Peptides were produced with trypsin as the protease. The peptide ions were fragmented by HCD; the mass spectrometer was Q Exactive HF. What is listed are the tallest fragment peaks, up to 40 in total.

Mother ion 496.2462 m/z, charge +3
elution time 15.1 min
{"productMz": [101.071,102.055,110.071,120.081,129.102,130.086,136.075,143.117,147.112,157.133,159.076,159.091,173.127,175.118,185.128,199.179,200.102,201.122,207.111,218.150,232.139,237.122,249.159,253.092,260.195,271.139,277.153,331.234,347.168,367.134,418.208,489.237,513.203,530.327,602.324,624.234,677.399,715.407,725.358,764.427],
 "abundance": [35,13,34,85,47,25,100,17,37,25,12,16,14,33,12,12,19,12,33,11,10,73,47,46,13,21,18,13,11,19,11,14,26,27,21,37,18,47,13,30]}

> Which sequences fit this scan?
DHNEQVSFAQAIK
Certainty: near certain, 99%

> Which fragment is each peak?
101.071 imm Q, 102.055 imm E, 110.071 imm H, 120.081 imm F, 129.102 y1-H2O, 130.086 y1-NH3, 147.112 y1, 253.092 b2, 260.195 y2, 271.139 AQA internal, 331.234 y3, 347.168 FAQ internal, 367.134 b3, 418.208 FAQA internal, 530.327 y5, 624.234 b5, 677.399 y6, 764.427 y7

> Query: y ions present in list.
y1, y2, y3, y5, y6 and y7.

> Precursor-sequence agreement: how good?
That is an error of -3.0 ppm, since the calculated m/z is 496.2477.